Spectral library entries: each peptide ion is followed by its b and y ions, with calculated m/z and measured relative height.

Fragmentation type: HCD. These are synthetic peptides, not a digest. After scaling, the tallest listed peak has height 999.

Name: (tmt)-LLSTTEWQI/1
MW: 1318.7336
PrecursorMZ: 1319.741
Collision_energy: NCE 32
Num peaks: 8
343.254 559 b1
456.338 549 b2
543.370 360 b3
644.418 340 b4
745.466 380 b5
874.508 999 b6
1060.588 320 b7
1188.646 290 b8

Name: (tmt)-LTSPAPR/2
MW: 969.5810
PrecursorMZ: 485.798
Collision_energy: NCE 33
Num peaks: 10
175.119 270 y1
272.172 130 y2
343.209 20 y3
343.254 240 b1
440.262 140 y4
444.302 130 b2
527.294 140 y5
531.334 410 b3
628.341 480 y6
699.424 999 b5

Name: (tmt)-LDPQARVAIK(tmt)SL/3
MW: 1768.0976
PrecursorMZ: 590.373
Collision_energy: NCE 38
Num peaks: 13
343.254 50 b1
455.769 40 b6++
458.281 689 b2
508.345 10 y7++
543.863 10 y8++
576.392 50 y3
656.419 999 y10++
683.393 30 b4
689.476 30 y4
713.933 20 y11++
754.430 10 b5
760.513 50 y5
859.581 30 y6

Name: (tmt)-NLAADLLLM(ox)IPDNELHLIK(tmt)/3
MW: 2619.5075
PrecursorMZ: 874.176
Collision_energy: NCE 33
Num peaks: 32
344.213 100 b1
370.255 180 y4++
376.276 420 y1
426.797 40 y5++
457.297 110 b2
489.360 589 y2
528.334 170 b3
548.340 100 y7++
599.371 110 b4
602.444 539 y3
605.853 20 y8++
654.380 460 y9++
710.922 70 y10++
714.398 869 b5
739.503 490 y4
784.439 20 y11++
827.482 999 b6
840.981 20 y12++
852.587 160 y5
940.567 939 b7
981.629 60 y6
1010.043 40 b16++
1053.651 440 b8
1066.585 30 b17++
1095.672 90 y7
1200.686 270 b9
1210.699 60 y8
1307.752 759 y9
1313.770 130 b10
1420.836 70 y10
1525.850 10 b12
1567.872 20 y11